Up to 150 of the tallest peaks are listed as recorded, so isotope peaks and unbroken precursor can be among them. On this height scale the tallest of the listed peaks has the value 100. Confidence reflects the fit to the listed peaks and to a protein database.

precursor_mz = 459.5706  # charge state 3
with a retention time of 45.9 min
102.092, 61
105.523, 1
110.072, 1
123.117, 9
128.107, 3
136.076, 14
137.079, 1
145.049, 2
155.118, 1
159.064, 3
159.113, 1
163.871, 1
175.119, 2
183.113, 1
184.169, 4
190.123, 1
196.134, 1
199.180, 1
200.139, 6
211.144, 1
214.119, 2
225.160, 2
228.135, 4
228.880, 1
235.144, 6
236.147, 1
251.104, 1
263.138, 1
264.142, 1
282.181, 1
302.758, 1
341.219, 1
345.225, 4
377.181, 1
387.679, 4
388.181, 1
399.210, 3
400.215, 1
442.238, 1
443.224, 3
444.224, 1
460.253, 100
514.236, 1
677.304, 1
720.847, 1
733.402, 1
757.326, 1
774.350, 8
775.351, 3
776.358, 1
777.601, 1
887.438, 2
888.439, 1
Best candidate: YVNLLPYDHSR
Match confidence: low, 50%
Alternatives: YVNILPYDHSR (low, 50%)
Precursor neutral mass: 1375.690 Da
Peak identities (best match): 110.072 (H immonium), 136.076 (Y immonium), 137.079 (Y immonium M+1), 175.119 (y(1)), 235.144 (a(2)), 236.147 (a(2) M+1), 263.138 (b(2)), 264.142 (b(2) M+1), 341.219 (internal NLL), 377.181 (b(3)), 387.679 (y(6)++), 388.181 (y(6)++ M+1), 399.210 (y(3)), 400.215 (y(3) M+1), 514.236 (y(4)), 677.304 (y(5)), 757.326 (y(6)-NH3), 774.350 (y(6)), 775.351 (y(6) M+1), 776.358 (y(6) M+2), 887.438 (y(7)), 888.439 (y(7) M+1)

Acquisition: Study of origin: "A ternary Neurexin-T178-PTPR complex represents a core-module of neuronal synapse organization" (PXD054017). Organisms in this study: Mus musculus and Rattus norvegicus. The proteins had been digested by trypsin.